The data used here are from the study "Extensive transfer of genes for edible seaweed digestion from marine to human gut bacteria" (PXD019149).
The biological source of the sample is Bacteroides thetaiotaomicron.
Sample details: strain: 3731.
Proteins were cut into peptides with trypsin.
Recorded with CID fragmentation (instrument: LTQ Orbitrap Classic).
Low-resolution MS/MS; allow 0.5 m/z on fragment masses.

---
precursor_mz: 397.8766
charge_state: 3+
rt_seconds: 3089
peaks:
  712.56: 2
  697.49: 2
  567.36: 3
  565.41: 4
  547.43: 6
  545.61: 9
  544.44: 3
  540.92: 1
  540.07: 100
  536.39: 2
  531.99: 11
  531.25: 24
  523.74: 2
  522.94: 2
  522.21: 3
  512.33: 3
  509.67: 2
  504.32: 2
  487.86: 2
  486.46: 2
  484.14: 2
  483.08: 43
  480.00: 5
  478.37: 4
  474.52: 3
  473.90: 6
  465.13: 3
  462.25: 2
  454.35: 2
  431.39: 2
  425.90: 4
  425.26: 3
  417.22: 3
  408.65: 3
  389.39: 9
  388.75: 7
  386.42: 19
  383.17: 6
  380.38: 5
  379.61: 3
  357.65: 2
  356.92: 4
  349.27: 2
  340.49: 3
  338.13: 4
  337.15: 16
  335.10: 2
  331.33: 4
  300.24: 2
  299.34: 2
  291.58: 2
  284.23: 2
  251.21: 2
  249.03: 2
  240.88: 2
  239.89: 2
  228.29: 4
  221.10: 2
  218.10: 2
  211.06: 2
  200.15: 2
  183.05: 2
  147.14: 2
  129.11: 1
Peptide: LNDHFSFIAK
Reliability: almost certain
Modifications: none | Elemental formula: C56H82N14O15 | Calculated monoisotopic mass: 1190.6084 Da | Precursor mass error: -0.4 ppm | Intensity explained: 51% | Backbone bonds with an ion: 8 of 9 | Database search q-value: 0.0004 | Measured neutral mass: 1190.608 Da
Assigned peaks: y_1 147.14; y_3 331.33; y_4 478.37; y_5 565.41; y_6(2+) 356.92; y_7(2+) 425.26; y_8(2+) 483.08; y_9(2+) 540.07; b_2 228.29; y_5-H2O 547.43; y_9-NH3(2+) or y_9-H2O(2+) 531.25